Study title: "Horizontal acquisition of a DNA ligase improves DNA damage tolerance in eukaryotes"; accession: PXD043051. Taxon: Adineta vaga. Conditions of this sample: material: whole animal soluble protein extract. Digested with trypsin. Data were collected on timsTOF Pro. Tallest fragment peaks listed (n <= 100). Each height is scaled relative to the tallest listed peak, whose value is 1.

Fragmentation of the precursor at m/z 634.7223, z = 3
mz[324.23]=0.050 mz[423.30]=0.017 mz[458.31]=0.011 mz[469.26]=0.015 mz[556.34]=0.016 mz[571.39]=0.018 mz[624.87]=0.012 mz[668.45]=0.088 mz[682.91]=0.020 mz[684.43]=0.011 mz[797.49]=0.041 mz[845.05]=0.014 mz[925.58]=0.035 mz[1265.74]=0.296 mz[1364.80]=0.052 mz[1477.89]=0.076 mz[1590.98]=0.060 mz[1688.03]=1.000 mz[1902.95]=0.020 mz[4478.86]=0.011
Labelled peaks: 458.31 (y4); 571.39 (y5); 668.45 (y6); 797.49 (y7); 925.58 (y8); 556.34 (y9 2+); 1265.74 (y11); 1364.80 (y12); 682.91 (y12 2+); 1477.89 (y13); 1590.98 (y14); 1688.03 (y15); 624.87 (y11-NH3 2+); 324.23 (internal IPL); 423.30 (internal PLLV)
Likeliest peptide: TIPLLVPGWKEPIIIGR
Confidence: 0.99
Formula: C92H152N22O21
Monoisotopic mass: 1901.1502 Da
Precursor error: -2.7 ppm
Share of listed intensity explained: 96%
Bond coverage: 11 of 16
Neutral mass: 1901.145 Da